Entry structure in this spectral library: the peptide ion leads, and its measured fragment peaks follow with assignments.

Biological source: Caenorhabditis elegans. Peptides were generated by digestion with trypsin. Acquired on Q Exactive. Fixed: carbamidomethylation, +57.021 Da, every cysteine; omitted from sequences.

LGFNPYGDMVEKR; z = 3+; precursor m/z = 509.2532
110.072;32
120.081;100 "immonium F"
129.102;53
136.076;35 "immonium Y"
157.133;53
175.119;29 "y1"
178.053;26
185.128;46
210.025;45
215.139;26
227.175;16
233.129;17
258.145;14
268.166;16
275.171;12
295.166;22
303.213;19 "y2"
318.181;4 "b3"
319.142;4 "int. GFN"
357.689;4
369.251;4
383.217;7
388.254;21
421.216;5
425.202;4
429.212;4
430.227;5
442.303;4
496.298;9
499.242;17 "y8^2+"
547.768;53 "y9^2+"
574.333;28
579.285;10
605.293;5
614.297;5
635.352;26
662.359;10 "y5"
685.363;5
703.378;32
706.831;4 "y12^2+"
722.382;22
740.364;4
777.392;3 "y6"
790.397;9
816.454;15
827.399;21
834.415;40 "y7"
859.435;5
997.485;18 "y8"
1025.442;3
1043.465;14
1094.532;17 "y9"
1229.265;3
Estimated probability: 99%

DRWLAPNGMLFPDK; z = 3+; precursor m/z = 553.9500
120.081;80 "immonium F"
129.102;52 "y1-18"
136.076;55
147.113;46 "y1"
159.091;24 "immonium W"
178.053;48
199.180;14
210.025;76
221.128;48
225.123;46
234.145;59
243.134;42
251.103;35
260.196;44
292.129;12
307.142;10
326.242;11
337.161;9
341.184;10 "y3-18"
355.071;7
356.219;49
359.192;84 "y3"
375.224;8
432.760;10
447.211;9
469.300;9
472.251;10
481.399;6
504.748;8
506.254;41
510.256;40
535.971;12
544.807;44
571.299;46 "b4"
614.340;35 "a5"
617.350;24
620.346;14
638.351;39
642.336;100 "b5"
715.423;13
750.371;10
751.439;62
764.420;25
807.405;12 "y7"
829.404;25
864.516;38
873.511;24
877.503;14
912.420;24
921.448;21 "y8"
1011.497;9
1457.271;8
Estimated probability: 99%

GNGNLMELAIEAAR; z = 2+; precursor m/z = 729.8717
110.071;13
120.080;18
129.102;19
172.072;28 "b2"
175.119;14 "y1"
210.025;13
213.159;7
227.175;21
285.155;14 "int. GNL"
298.212;10 "int. LAI"
300.155;12
317.193;29 "y3"
326.107;24 "b4-17"
394.172;28
411.196;13
422.165;14
439.194;31 "b5-17"
446.234;29 "y4"
477.207;20
504.246;7
553.201;4
559.322;30 "y5"
587.255;4 "b6"
630.355;58 "y6"
640.377;7
681.264;4
743.443;66 "y7"
753.458;14
797.405;6
854.465;5 "y8-18"
872.483;100 "y8"
875.427;4
1003.524;96 "y9"
1116.589;19
1151.640;14
Estimated probability: 99%

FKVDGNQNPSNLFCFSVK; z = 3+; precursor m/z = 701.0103
147.113;18 "y1"
175.119;9
185.092;9 "int. PS"
200.139;18 "int. NL-28"
210.025;10
227.175;14
228.134;18 "int. NL"
272.172;12
276.171;21 "b2"
281.123;10 "int. NPS-18"
299.135;15 "int. NPS"
308.106;12 "int. FC"
333.215;17 "y3"
339.681;12
341.218;20
355.234;17
375.237;11 "b3"
395.197;5 "b7^2+"
421.192;4 "int. LFC"
429.708;4
443.706;10 "b8-17^2+"
452.217;10 "b8^2+"
480.279;17 "y4"
485.273;5
490.262;14 "b4"
502.786;9
512.172;5
524.197;4
535.748;5 "b10-17^2+"
548.289;4
569.338;5
591.285;10 "y10-17^2+"
599.800;25 "y10^2+"
611.241;5
618.303;14
640.312;62 "y5"
644.301;5 "b6-17"
657.827;5 "b12^2+"
661.326;11 "b6"
715.367;22
747.349;16
772.369;10 "b7-17"
780.391;9
784.410;10
787.380;100 "y6"
828.411;37
848.398;30
885.436;11 "b8-18"
886.405;17 "b8-17"
900.467;44 "y7"
903.430;62 "b8"
958.448;8
976.452;17
997.472;9 "y8-17"
1014.505;67 "y8"
1025.497;5
1035.486;12
1084.520;9 "y9-17"
1101.541;32 "y9"
1111.517;5
1156.517;7
1180.574;4 "y10-18"
1181.578;22 "y10-17"
1198.592;50 "y10"
Estimated probability: 99%

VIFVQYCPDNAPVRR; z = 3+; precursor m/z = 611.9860
129.102;10
136.076;14 "immonium Y"
175.119;12 "y1"
178.053;40
185.165;46 "a2"
210.026;19
213.160;24 "b2"
219.148;20 "int. FV-28"
228.134;7 "int. VQ"
239.094;11
247.143;8 "int. FV"
285.009;2
296.045;2
299.061;12
355.069;36
356.070;40
360.228;14 "b3"
375.200;6 "int. FVQ"
399.069;2
413.267;2
417.036;2
435.131;2
453.218;4
462.754;12 "y8^2+"
504.262;2
510.318;3 "y4-17"
525.241;2
542.769;10 "y9^2+"
556.317;3
594.112;3
624.299;27 "y10^2+"
672.307;8
679.820;32 "y11-17^2+"
688.328;32 "y11^2+"
712.418;16 "y6"
720.334;8
737.864;41 "y12^2+"
803.383;4
811.397;100 "y13^2+"
817.438;3
848.428;8
867.942;3 "y14^2+"
874.465;3
907.474;8 "y8-17"
999.475;3
Estimated probability: 99%